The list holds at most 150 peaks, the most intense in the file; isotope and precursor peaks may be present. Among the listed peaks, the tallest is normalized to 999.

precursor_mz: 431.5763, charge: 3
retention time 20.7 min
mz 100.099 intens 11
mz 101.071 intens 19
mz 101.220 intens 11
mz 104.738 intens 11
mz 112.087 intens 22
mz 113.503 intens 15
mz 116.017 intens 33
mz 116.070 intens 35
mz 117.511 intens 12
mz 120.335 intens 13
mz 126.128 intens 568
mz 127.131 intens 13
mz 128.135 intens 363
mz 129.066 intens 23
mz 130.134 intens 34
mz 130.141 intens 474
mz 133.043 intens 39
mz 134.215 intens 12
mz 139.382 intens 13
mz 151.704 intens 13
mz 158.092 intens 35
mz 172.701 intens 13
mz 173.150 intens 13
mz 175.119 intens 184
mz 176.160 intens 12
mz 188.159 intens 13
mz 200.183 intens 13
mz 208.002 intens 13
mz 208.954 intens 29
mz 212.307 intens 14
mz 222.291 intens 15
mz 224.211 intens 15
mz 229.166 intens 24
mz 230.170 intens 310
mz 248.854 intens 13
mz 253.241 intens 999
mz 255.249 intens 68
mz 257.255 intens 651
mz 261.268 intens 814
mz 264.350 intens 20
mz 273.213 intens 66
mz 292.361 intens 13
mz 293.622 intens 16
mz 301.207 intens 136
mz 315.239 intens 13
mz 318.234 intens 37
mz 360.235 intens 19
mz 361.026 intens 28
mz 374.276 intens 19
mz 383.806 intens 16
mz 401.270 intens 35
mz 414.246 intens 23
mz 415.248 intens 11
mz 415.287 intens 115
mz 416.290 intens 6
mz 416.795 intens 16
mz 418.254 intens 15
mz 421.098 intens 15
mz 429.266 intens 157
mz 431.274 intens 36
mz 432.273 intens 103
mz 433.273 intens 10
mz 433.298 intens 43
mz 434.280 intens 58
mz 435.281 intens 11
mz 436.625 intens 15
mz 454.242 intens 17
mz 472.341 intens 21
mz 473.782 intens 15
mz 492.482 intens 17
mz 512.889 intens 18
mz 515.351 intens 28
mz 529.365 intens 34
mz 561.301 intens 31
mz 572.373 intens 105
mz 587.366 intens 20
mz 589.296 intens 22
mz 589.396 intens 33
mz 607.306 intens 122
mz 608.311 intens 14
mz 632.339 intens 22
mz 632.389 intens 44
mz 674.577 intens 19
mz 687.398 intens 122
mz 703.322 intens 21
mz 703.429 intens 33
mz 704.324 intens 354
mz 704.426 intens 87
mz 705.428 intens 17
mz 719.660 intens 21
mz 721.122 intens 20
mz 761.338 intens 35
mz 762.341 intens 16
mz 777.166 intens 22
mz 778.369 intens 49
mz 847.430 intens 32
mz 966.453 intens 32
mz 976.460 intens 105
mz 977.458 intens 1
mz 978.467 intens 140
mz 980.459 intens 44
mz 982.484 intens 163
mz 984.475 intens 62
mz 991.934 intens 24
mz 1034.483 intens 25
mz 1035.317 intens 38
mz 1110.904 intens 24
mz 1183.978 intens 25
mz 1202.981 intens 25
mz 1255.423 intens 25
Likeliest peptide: [TMT6plex]-AQC[Carbamidomethyl]N[Deamidated]GK[TMT6plex]R
Estimated confidence: confident
Close rivals: -
Theoretical neutral mass: 1291.7072 Da; Error: -0.1 ppm; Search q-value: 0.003; Protein: SUEL-type lectin domain-containing protein (MGAL_10B065918, A0A8B6CG91); Protein positions: 78-84; Species: Mytilus galloprovincialis; Stretches of unproven order: none
Ions assigned: Imm-Q (101.071), Imm-R-NH3 (112.087), reporter ion (126.128), reporter ion (127.131), reporter ion (128.135), reporter ion (130.134), reporter ion (130.141), Imm-C(cam) (133.043), y1-NH3 (158.092), y1 (175.119), whole tag (230.170), a1 (273.213), b1 (301.207), a2 (401.270), b2 (429.266), y2-NH3 (515.351), a3 (561.301), y3-NH3 (572.373), b3 (589.296), y3 (589.396), y4-NH3 (687.398), b4 (704.324), y4 (704.426), y4 13C (705.428), b5 (761.338), b5 13C (762.341), y5-NH3 (847.430)

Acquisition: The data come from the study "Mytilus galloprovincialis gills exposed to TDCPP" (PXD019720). This one is from Mytilus galloprovincialis. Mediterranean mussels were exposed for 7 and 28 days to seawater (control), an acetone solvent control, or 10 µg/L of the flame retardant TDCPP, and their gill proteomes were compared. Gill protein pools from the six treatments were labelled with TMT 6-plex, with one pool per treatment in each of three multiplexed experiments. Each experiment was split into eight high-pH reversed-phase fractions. Experimental condition: run type: fraction series; material: gills; mixed conditions: control, solvent control (acetone) and TDCPP 10 µg/L at 7 and 28 days; extract: high pH reversed-phase peptide fraction; fraction: fraction 4. Protease for the digest: trypsin. The measurements were made on LTQ Orbitrap Elite.